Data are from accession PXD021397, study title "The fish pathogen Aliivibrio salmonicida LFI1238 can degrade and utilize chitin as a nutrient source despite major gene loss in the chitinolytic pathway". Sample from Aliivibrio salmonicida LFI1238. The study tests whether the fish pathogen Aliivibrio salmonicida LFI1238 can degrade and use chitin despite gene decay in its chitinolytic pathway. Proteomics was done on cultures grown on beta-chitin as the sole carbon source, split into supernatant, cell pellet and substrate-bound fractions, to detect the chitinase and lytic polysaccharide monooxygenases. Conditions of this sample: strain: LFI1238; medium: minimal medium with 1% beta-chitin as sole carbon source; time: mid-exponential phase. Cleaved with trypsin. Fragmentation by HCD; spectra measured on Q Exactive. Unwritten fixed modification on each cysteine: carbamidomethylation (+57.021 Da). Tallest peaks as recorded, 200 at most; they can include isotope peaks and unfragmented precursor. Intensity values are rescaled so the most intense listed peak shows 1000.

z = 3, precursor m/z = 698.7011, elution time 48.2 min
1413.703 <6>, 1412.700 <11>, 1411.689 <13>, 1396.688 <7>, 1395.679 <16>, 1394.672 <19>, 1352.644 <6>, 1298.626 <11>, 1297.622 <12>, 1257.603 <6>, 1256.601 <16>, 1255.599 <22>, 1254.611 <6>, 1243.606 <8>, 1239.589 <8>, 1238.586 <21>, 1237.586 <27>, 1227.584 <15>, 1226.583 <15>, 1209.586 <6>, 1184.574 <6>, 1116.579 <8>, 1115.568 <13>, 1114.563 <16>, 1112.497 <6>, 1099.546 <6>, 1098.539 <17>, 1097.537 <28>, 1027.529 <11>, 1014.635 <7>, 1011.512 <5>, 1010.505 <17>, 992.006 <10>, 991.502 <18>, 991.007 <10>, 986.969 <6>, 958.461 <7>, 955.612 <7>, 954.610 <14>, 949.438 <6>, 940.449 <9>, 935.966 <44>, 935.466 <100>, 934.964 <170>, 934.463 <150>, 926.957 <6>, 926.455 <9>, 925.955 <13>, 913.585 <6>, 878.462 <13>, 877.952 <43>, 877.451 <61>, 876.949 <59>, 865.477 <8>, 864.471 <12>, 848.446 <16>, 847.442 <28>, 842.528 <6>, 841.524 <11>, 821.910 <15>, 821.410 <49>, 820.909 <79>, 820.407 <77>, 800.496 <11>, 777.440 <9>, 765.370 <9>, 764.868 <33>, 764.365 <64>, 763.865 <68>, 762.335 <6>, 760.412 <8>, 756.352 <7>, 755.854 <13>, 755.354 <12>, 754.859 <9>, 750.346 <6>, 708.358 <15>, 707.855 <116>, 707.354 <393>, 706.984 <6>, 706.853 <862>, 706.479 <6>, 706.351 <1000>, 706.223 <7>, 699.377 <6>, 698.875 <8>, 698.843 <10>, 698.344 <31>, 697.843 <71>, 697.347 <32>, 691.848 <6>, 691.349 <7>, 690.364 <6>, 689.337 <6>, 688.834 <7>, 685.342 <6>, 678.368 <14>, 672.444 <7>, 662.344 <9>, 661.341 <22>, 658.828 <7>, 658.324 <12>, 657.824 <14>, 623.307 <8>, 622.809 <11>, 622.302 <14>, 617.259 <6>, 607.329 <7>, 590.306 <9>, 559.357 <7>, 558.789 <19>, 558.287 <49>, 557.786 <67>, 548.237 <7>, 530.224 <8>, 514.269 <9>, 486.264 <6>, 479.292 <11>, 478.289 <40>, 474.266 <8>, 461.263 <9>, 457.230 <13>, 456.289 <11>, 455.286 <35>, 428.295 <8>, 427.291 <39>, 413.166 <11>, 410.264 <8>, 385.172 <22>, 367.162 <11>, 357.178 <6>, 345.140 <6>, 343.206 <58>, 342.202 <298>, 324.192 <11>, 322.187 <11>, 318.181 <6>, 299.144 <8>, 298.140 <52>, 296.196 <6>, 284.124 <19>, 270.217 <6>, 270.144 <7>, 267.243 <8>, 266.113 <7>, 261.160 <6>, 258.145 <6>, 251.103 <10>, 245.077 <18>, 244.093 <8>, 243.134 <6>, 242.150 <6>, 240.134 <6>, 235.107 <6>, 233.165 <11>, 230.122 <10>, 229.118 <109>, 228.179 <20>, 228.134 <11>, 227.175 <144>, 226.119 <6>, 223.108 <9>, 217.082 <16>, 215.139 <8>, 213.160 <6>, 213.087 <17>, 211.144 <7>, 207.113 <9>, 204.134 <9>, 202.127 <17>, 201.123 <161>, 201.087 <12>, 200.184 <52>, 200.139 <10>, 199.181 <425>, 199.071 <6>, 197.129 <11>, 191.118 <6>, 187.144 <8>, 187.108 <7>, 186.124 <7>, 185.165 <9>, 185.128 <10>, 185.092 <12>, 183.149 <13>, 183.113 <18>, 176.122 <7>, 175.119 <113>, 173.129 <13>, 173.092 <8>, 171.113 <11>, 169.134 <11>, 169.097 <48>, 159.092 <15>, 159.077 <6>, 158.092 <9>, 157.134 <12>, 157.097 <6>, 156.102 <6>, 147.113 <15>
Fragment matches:
  175.119 y1+ +R
  478.289 y3+ +FR
  607.329 y4+ +E
  678.368 y5+ +A
  777.440 y6+ +V
  864.471 y7+ +S
  1027.529 y8+ +Y
  514.269 y8++
  1114.563 y9+ +S
  557.786 y9++
  1243.606 y10+ +E
  622.302 y10++
  657.824 y11++ +A
  1411.689 y12+ +P
  706.351 y12++
  763.865 y13++ +D
  820.407 y14++ +L
  876.949 y15++ +I
  934.463 y16++ +D
  623.307 y16+++
  991.007 y17++ +I
  227.175 b2+ +LI
  342.202 b3+ +D
  455.286 b4+ +I
  158.092 y1-NH3+
  461.263 y3-NH3+
  590.306 y4-NH3+
  661.341 y5-NH3+
  760.412 y6-NH3+
  847.442 y7-NH3+
  1010.505 y8-NH3+
  1097.537 y9-NH3+
  1226.583 y10-NH3+
  1297.622 y11-NH3+
  1394.672 y12-NH3+
  754.859 y13-H2O++
  755.354 y13-NH3++
  925.955 y16-NH3++
  324.192 b3-H2O+
  199.181 a2+
  427.291 a4+
  169.097 internal PA
  171.113 internal VA
  173.092 internal AE-CO
  185.092 internal DP-CO
  187.108 internal SV
  199.071 internal ES-H2O
  201.087 internal AE
  201.123 internal ID-CO
  213.087 internal DP
  217.082 internal ES
  223.108 internal SY-CO
  229.118 internal ID
  240.134 internal SVA-H2O
  251.103 internal SY
  258.145 internal SVA
  284.124 internal DPA
  298.140 internal PAE
  385.172 internal PAES
  413.166 internal DPAE
  457.230 internal DILD
  548.237 internal PAESY
  176.122 y1+ M+1
  200.184 a2+ M+1
  202.127 internal ID-CO M+1
  228.179 b2+ M+1
  230.122 internal ID M+1
  299.144 internal PAE M+1
  343.206 b3+ M+1
  428.295 a4+ M+1
  456.289 b4+ M+1
  479.292 y3+ M+1
  558.287 y9++ M+1
  558.789 y9++ M+2
  622.809 y10++ M+1
  658.324 y11++ M+1
  658.828 y11++ M+2
  662.344 y5-NH3+ M+1
  706.853 y12++ M+1
  707.354 y12++ M+2
  707.855 y12++ M+3
  755.854 y13-NH3++ M+1
  756.352 y13-NH3++ M+2
  764.365 y13++ M+1
  764.868 y13++ M+2
  765.370 y13++ M+3
  820.909 y14++ M+1
  821.410 y14++ M+2
  821.910 y14++ M+3
  848.446 y7-NH3+ M+1
  865.477 y7+ M+1
  877.451 y15++ M+1
  877.952 y15++ M+2
  926.455 y16-NH3++ M+1
  926.957 y16-NH3++ M+2
  934.964 y16++ M+1
  935.466 y16++ M+2
  935.966 y16++ M+3
  991.502 y17++ M+1
  992.006 y17++ M+2
  1011.512 y8-NH3+ M+1
  1098.539 y9-NH3+ M+1
  1099.546 y9-NH3+ M+2
  1115.568 y9+ M+1
  1116.579 y9+ M+2
  1227.584 y10-NH3+ M+1
  1298.626 y11-NH3+ M+1
  1395.679 y12-NH3+ M+1
  1396.688 y12-NH3+ M+2
  1412.700 y12+ M+1
  1413.703 y12+ M+2
Ranked matches:
- LIDILDPAESYSVAEFRR, confident, 99%
PTMs: none
Formula: C94H148N24O30
Calculated monoisotopic mass: 2093.0793 Da
Precursor mass error: +1.0 ppm
Explained intensity: 87%
Cleavages seen: 16 of 17
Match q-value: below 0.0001
Organism: Aliivibrio salmonicida
Precursor neutral mass: 2093.081 Da